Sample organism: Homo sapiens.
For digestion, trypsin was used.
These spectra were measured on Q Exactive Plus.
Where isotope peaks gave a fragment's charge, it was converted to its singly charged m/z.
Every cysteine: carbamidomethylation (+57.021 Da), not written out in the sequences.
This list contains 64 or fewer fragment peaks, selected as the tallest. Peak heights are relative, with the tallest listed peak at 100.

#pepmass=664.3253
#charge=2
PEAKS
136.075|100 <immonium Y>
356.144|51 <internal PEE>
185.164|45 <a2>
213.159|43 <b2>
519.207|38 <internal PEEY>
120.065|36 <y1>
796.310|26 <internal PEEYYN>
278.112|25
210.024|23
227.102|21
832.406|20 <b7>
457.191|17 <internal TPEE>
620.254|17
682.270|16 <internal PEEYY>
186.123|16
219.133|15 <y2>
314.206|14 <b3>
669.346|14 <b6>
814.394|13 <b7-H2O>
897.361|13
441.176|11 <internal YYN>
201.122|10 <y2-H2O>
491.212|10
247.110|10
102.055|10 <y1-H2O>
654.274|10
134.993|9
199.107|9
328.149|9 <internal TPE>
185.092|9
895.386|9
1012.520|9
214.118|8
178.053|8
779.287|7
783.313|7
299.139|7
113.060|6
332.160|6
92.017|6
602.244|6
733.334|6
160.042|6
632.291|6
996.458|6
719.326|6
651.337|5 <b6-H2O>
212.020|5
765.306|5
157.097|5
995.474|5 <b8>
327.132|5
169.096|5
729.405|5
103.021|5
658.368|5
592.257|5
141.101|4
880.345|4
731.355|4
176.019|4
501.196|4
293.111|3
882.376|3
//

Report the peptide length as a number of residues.
Length: 11 residues.

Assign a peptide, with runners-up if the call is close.
1. IVTPEEYYNVT (0.99)

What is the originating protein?
Protein CREG1 (CREG1, O75629), residues 208 to 218.